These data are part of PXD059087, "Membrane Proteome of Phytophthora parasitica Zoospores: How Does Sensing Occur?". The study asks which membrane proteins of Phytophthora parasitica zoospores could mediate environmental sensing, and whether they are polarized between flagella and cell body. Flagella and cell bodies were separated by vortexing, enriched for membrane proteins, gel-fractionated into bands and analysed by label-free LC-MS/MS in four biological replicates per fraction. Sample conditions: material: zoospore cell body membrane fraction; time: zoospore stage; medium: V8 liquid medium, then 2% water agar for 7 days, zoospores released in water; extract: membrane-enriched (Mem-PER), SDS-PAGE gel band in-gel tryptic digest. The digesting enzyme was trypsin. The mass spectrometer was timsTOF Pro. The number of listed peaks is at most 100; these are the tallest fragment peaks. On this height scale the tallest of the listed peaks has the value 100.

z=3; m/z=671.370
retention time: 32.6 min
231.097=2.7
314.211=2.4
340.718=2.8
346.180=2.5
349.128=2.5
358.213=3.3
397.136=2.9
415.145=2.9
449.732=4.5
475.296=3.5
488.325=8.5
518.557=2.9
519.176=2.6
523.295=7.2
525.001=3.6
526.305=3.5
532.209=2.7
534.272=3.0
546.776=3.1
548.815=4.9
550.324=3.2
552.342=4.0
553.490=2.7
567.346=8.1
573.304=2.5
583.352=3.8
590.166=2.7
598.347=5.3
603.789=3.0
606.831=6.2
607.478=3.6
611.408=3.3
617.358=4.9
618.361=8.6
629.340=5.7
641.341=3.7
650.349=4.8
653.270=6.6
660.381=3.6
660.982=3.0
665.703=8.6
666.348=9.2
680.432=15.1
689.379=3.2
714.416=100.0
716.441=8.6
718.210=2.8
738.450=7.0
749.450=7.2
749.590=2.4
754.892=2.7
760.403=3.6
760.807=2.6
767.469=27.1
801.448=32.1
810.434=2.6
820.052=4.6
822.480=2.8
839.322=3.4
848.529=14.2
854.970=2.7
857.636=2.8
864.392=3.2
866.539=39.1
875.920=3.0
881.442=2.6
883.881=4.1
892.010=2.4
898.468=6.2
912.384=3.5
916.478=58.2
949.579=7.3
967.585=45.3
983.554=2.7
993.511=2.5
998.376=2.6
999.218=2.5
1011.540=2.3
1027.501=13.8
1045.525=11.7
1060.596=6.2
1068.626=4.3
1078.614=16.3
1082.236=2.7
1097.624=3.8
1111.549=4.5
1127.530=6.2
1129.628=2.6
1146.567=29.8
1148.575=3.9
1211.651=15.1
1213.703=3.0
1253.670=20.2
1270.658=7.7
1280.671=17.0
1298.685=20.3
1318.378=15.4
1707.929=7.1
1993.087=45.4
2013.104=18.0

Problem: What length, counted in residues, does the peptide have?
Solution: Residues: 18.

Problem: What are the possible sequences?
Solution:
#1 KPIDILSVTQ(+0.98)DSPEIVTR (near certain)

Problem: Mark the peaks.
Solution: internal TQ(+0.98) at 231.10 | b6²⁺ at 340.72 | y3-NH3 at 358.21 | y8-H2O²⁺ at 449.73 | b9-H2O²⁺ at 475.30 | y4 at 488.33 | b10²⁺ at 548.82 | b5-NH3 at 550.32 | internal PIDIL at 552.34 | b5 at 567.35 | y5 at 617.36 | b12-NH3²⁺ at 641.34 | p-NH3³⁺ at 665.70 | b6 at 680.43 | b13-H2O²⁺ at 689.38 | y6 at 714.42 | b7-H2O at 749.45 | b7 at 767.47 | y7 at 801.45 | b15-H2O²⁺ at 810.43 | b8-H2O at 848.53 | b8 at 866.54 | y8-H2O at 898.47 | y8 at 916.48 | b9-H2O at 949.58 | b9 at 967.59 | y9-H2O at 1027.50 | y9 at 1045.53 | b10-H2O at 1078.61 | y10 at 1146.57 | b11 at 1211.65 | b12-H2O at 1280.67 | b12 at 1298.69

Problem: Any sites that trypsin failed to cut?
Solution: No missed sites.

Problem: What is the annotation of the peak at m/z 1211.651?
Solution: Assignment for m/z 1211.651: b11, i.e. the first 11 residues (KPIDILSVTQD), charge 1+.

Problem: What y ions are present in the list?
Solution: y4, y5, y6, y7, y8, y9 and y10.

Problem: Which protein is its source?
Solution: Uncharacterized protein (AM587_10009987, A0A0W8BWV4), residues 914 to 931; the same sequence is also encoded elsewhere (other genes: 4).